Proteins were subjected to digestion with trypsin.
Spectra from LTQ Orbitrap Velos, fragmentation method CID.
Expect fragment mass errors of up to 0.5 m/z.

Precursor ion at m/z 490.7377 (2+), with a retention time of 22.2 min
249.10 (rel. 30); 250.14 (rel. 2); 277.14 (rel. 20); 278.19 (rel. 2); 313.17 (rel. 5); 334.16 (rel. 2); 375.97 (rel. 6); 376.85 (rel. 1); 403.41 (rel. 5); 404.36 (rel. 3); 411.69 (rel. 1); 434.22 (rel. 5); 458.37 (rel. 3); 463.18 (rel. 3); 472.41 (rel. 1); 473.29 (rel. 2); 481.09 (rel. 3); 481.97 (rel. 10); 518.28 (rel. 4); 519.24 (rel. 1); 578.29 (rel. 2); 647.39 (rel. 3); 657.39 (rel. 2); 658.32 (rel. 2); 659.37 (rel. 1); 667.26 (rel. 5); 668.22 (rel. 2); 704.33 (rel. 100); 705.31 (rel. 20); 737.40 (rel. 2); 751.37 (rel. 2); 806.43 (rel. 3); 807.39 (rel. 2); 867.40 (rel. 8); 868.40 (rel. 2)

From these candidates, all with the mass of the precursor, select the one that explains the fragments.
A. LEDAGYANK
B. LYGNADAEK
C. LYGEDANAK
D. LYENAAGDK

C. Series b and y, matched ions: 3 for A, 8 for B, 10 for C and 4 for D.

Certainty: 0.99
Peaks accounted for: 249.10 a2 | 277.14 b2 | 434.22 y8²⁺ | 463.18 b4 | 481.97 p-H2O²⁺ | 518.28 y5 | 519.24 y5 13C | 578.29 b5 | 647.39 y6 | 704.33 y7 | 705.31 y7 13C | 806.43 a8 | 867.40 y8 | 868.40 y8 13C